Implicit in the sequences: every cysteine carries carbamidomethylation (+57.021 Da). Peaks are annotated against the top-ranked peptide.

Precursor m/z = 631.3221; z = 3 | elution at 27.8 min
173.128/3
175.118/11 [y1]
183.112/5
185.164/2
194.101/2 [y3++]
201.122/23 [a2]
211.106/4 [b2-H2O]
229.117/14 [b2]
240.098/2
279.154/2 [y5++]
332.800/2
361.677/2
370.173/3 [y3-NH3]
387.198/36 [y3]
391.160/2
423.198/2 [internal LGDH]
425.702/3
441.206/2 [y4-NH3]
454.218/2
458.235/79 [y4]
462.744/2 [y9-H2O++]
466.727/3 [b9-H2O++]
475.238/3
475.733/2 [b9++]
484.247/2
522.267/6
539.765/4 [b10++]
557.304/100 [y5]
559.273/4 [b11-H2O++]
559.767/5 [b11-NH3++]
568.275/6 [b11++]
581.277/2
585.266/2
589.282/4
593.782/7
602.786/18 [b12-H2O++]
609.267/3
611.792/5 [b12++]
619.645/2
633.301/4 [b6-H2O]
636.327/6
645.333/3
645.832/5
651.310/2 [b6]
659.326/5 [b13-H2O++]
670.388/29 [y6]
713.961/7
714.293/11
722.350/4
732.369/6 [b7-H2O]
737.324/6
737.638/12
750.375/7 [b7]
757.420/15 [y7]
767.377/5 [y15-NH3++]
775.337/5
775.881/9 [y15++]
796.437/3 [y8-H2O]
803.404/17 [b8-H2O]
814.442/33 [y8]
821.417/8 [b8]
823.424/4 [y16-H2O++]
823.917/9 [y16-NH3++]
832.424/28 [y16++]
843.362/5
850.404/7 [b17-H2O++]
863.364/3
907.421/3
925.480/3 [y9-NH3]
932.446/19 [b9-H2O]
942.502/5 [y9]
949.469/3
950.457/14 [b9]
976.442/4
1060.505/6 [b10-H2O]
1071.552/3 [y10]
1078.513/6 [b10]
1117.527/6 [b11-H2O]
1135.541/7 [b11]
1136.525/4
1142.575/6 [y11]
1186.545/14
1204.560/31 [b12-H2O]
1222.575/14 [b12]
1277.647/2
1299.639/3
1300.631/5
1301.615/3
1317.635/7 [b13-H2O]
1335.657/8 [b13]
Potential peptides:
  EVLGDHVAQ(deam)QGSLVAPDR (near certain, 99%)
Modifications: deamidation on Q9 | Elemental formula: C80H130N24O29 | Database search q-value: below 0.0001 | Protein match: Alanine--tRNA ligase (alaS, A0A0D8FXD1) | Protein's organism: Ferrimicrobium acidiphilum | Precursor neutral mass: 1890.944 Da

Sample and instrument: The sample derives from Ferrimicrobium acidiphilum DSM 19497. Recorded for this sample: strain: DSM 19497; material: cells. The protein sample was treated with trypsin for digestion. Mass spectrometer: Orbitrap Fusion. Fragmentation method: HCD.